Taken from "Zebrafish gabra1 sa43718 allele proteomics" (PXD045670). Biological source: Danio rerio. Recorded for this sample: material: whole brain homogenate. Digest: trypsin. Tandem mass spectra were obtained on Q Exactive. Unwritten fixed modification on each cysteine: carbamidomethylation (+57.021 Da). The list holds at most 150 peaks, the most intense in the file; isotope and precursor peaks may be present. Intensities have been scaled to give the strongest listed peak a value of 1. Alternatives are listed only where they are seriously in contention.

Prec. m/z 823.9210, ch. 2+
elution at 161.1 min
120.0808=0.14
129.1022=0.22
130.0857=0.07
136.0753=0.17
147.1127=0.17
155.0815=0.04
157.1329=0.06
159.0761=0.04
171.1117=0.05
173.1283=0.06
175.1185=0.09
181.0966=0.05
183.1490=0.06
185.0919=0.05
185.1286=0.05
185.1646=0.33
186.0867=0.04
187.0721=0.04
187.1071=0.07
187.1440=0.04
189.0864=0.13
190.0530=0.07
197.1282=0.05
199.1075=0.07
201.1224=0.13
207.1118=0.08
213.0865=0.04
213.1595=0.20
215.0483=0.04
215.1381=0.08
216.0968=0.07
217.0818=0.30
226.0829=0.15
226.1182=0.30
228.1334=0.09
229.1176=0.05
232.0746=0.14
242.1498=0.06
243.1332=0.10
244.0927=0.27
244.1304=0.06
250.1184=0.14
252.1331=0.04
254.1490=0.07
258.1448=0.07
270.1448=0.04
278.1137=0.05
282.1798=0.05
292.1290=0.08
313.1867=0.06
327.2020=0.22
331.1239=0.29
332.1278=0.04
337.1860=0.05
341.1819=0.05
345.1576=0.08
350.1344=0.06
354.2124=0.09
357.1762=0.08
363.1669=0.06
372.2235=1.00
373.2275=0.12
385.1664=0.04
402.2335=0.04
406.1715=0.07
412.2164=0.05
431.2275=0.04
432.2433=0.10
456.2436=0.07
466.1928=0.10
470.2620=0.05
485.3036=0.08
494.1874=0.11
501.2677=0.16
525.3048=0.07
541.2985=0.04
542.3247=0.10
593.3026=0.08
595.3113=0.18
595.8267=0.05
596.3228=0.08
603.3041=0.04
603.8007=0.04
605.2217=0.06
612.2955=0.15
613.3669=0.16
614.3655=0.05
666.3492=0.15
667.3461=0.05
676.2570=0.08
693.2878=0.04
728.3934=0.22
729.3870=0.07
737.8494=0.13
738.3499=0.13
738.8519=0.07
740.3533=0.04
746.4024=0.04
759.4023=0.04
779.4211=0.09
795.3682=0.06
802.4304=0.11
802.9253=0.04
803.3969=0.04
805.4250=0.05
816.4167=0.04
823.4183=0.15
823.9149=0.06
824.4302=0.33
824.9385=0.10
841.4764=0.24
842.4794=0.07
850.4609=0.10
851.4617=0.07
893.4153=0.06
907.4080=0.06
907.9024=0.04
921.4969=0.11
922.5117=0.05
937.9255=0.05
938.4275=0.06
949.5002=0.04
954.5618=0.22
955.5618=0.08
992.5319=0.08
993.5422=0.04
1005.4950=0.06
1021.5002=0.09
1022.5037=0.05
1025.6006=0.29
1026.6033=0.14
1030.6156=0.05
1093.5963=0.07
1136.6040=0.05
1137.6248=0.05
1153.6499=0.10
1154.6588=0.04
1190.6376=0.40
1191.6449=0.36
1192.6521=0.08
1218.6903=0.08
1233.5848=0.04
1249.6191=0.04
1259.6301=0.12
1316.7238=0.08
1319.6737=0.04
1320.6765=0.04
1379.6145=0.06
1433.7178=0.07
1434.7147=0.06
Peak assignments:
| m/z | ion |
|---|---|
| 147.1127 | y1 |
| 372.2235 | y3 |
| 485.3036 | y4 |
| 542.3247 | y5 |
| 613.3669 | y6 |
| 728.3934 | y7 |
| 841.4764 | y8 |
| 954.5618 | y9 |
| 1025.6006 | y10 |
| 1153.6499 | y11 |
| 1316.7238 | y12 |
| 217.0818 | b2 |
| 331.1239 | b3 |
| 494.1874 | b4 |
| 693.2878 | b6 |
| 129.1022 | y1-18 |
| 130.0857 | y1-17 |
| 258.1448 | y2-17 |
| 354.2124 | y3-18 |
| 525.3048 | y5-17 |
| 605.2217 | b5-17 |
| 676.2570 | b6-17 |
| 189.0864 | a2 |
| 466.1928 | a4 |
| 242.1498 | internal AGL |
| 244.0927 | internal DAG |
| 313.1867 | internal QAL |
| 357.1762 | internal LDAG |
| 363.1669 | internal YQA |
| 406.1715 | internal NYQ |
| 136.0753 | immonium Y |
| 332.1278 | b3 13C |
| 373.2275 | y3 13C |
| 614.3655 | y6 13C |
| 842.4794 | y8 13C |
| 955.5618 | y9 13C |
| 1026.6033 | y10 13C |
| 1154.6588 | y11 13C |
Top hit: SENYQALLDAGLPQK (high)
Modifications: none
Chemical formula: C72H115N19O25
Intensity explained: 37%
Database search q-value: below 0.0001
Protein: Heterogeneous nuclear ribonucleoprotein R (hnrnpr, Q7SZC9)
Taxon: Danio rerio
Residues whose order the peaks leave open: S1-E2, P13-Q14
Probably co-isolated: VINEPTAAALAYGLDK [z=2] - b2 213.1595, b3 327.2020, y4 432.2433, b4 456.2436, y5 595.3113, y6 666.3492, y8 850.4609, y9 921.4969, y12 1190.6376, y14 1433.7178